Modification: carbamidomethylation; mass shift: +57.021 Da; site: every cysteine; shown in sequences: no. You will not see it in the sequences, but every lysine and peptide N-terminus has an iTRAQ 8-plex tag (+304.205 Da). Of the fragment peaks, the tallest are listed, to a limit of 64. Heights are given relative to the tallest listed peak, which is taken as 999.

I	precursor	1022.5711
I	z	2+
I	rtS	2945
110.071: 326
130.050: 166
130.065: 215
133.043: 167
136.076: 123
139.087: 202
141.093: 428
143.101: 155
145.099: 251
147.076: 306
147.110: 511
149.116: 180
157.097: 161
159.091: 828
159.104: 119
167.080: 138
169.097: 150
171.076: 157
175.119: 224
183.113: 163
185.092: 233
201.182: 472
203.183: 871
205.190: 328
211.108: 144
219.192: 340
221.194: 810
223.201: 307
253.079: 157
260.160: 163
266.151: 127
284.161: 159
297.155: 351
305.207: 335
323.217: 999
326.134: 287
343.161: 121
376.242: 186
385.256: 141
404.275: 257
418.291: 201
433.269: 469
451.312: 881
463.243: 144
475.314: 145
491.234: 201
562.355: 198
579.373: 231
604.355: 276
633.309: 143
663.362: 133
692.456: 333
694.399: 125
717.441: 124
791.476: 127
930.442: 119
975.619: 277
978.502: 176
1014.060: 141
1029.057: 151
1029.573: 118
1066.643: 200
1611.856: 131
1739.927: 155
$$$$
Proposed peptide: QTELSDLLVNNQPLR
Confidence in the match: probable, 90%
Other possibilities: none close
Chemical formula: C81[13C]7H150N25[15N]O29 | Calculated mass: 2043.1267 Da | Intensity explained: 10% | Bonds covered: 5 of 14 | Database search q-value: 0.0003 | Protein's organism: Penaeus vannamei
Fragment assignments:
433.269: b1
175.119: y1
1066.643: y9
978.502: b6
1739.927: b13-NH3
385.256: y3
1014.060: precursor-NH3^2
663.362: b3
1611.856: y14

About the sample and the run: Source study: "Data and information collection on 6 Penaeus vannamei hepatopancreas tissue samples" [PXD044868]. Sample organism: Penaeus vannamei. Protease: trypsin. Instrument for these spectra: Q Exactive HF.